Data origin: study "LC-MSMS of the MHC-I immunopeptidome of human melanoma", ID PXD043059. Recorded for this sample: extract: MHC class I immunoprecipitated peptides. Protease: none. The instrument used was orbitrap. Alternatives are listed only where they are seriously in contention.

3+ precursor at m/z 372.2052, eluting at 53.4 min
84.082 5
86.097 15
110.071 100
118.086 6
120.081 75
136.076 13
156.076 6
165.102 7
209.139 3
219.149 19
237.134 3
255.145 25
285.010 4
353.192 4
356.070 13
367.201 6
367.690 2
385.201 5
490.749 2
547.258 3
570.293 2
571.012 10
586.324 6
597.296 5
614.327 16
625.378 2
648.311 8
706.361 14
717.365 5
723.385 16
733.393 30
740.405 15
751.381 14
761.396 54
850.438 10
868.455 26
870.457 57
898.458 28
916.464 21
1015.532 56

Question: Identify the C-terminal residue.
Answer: V, valine.

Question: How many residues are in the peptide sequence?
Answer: 9 residues.

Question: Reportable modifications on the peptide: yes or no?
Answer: No, none to report.

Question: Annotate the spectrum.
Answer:
118.086: y(1)
255.145: y(2)
625.378: y(5)
740.405: y(6)
1015.532: y(8)
237.134: y(2)-H2O
723.385: y(6)-NH3
490.749: b(8)-NH3²⁺
219.149: a(2)
86.097: L/I immonium
110.071: H immonium
120.081: F immonium

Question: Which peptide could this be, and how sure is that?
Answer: VFQDRTLHV
Confidence: 99%

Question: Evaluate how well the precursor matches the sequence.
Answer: theoretical_mz=372.2050; error=+0.6 ppm.

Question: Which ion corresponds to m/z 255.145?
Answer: m/z 255.145: y(2), the last 2 residues (HV), charge 1+.

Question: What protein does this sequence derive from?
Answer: GPI alpha-1,4-mannosyltransferase I, catalytic subunit (PIGM, Q9H3S5), residues 37 to 45.